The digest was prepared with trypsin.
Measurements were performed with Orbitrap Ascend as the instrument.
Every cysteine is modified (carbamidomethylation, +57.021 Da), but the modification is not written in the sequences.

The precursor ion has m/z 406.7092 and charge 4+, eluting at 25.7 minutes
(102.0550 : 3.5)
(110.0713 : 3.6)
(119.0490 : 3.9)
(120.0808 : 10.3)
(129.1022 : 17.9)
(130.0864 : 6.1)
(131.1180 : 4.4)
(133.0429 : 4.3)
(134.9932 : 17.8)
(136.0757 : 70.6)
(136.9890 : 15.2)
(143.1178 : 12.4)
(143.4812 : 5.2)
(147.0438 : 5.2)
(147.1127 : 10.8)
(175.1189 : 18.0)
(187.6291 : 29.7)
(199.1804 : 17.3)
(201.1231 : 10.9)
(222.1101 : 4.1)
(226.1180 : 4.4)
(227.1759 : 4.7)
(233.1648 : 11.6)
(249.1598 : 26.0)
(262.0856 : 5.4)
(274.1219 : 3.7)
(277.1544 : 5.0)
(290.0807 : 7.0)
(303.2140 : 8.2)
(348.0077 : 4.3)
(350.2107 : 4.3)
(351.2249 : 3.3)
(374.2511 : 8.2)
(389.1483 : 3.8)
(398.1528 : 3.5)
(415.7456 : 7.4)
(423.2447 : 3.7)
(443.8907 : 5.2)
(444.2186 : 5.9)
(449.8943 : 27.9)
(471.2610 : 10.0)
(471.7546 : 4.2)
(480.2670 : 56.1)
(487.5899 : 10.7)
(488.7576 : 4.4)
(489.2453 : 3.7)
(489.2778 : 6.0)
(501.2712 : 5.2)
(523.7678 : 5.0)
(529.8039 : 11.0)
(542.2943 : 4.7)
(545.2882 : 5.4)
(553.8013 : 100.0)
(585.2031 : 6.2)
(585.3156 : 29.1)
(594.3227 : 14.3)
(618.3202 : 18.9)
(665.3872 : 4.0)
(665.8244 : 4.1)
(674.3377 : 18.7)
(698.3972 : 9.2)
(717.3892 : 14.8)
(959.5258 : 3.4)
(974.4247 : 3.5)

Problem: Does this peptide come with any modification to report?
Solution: No reportable modification.

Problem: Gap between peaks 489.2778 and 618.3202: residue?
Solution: The difference is 129.0424, which corresponds to glutamate (E), residue mass 129.0426.

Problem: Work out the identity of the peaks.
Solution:
175.1189  y1+ +R
303.2140  y2+ +K
374.2511  y3+ +A
187.6291  y3++
489.2778  y4+ +D
618.3202  y5+ +E
717.3892  y6+ +V
423.2447  y7++ +K
959.5258  y8+ +N
480.2670  y8++
529.8039  y9++ +V
594.3227  y10++ +E
674.3377  y11++ +C
449.8943  y11+++
487.5899  y12+++ +L
277.1544  b2+ +YL
471.7546  y8-NH3++
585.3156  y10-H2O++
665.8244  y11-NH3++
249.1598  a2+
262.0856  int. CE-CO
274.1219  int. LC
290.0807  int. CE
389.1483  int. CEV
102.0550  imm. E
133.0429  imm. C(cam)
136.0757  imm. Y

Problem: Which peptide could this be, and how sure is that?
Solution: YLCEVNKVEDAKR (0.99)

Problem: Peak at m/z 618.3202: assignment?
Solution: Peak at m/z 618.3202, assigned y5+: the last 5 residues (EDAKR), charge 1+.